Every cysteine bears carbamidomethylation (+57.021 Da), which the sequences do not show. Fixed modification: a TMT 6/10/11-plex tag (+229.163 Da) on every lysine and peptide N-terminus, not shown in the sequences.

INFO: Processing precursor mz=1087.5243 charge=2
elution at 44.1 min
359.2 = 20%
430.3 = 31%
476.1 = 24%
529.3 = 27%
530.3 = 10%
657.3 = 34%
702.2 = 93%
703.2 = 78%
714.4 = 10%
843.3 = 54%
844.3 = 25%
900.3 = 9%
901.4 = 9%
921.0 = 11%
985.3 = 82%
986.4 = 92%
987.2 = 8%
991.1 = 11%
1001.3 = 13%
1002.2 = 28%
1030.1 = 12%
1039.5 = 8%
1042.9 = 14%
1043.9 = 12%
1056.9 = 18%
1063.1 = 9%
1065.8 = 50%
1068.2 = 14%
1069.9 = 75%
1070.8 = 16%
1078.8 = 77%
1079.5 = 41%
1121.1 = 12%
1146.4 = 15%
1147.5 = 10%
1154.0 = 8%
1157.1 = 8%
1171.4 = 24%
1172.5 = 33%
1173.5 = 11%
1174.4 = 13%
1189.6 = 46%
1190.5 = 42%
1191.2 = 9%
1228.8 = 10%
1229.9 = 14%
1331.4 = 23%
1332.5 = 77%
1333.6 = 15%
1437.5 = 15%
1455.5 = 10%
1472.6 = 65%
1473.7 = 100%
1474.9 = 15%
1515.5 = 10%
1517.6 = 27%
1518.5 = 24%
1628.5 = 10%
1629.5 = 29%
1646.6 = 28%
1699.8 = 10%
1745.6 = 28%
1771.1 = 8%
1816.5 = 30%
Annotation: 359.2 (b1) | 430.3 (b2) | 476.1 (y4) | 529.3 (b3) | 530.3 (b3 13C) | 657.3 (b4) | 702.2 (y6) | 714.4 (b5) | 843.3 (b6) | 844.3 (b6 13C) | 900.3 (b7) | 985.3 (y9) | 1001.3 (b8) | 1078.8 (precursor-H2O++) | 1079.5 (precursor-NH3++) | 1171.4 (b10-H2O) | 1172.5 (b10-NH3) | 1189.6 (b10) | 1190.5 (b10 13C) | 1331.4 (y13) | 1455.5 (b13-NH3) | 1472.6 (b13) | 1517.6 (y15) | 1518.5 (y15 13C) | 1628.5 (y16-NH3)
Assignment: EAVQGEGTSTPGEPEATER (very high, 99%)
Modified residues: only the fixed ones
Formula: C86[13C]4H145N24[15N]O37
Calculated mass: 2173.0338 Da
Precursor error: +0.1 ppm
Share of listed intensity explained: 48%
Bonds covered: 11 of 18
Protein's organism: Mus musculus

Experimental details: Origin (species): Mus musculus. The digest was prepared with trypsin. Fragmentation mode: CID. Expect fragment mass errors of up to 0.5 m/z.